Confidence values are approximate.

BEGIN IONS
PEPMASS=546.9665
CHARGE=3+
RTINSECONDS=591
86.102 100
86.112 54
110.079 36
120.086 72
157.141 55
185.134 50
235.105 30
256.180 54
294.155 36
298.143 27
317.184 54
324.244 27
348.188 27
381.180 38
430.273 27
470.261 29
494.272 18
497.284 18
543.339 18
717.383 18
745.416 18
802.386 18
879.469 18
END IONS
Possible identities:
* ALALFSGGLDSLLSM[+15.9949]K | probable
Mods: oxidation on M15 | Chemical formula: C73H123N17O23S | Share of listed intensity explained: 46% | Backbone bonds with an ion: 5 of 15 | Order not fixed by the main ion series: A1-L2, A3-G8, L9-L12, M15-K16
Peak identities:
* 120.086 = F immonium
* 157.141 = a2
* 185.134 = b2
* 294.155 = y2
* 317.184 = y3-CH4SO
* 381.180 = y3
* 430.273 = y4-CH4SO
* 494.272 = y4
* 717.383 = b8
* 745.416 = y7-CH4SO

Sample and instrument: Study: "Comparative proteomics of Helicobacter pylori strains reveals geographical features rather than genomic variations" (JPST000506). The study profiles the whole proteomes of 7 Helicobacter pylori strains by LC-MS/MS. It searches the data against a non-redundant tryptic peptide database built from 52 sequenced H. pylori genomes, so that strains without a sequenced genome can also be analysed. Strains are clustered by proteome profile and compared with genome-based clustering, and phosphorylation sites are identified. The sample: organism: Helicobacter pylori. Cleaved with trypsin.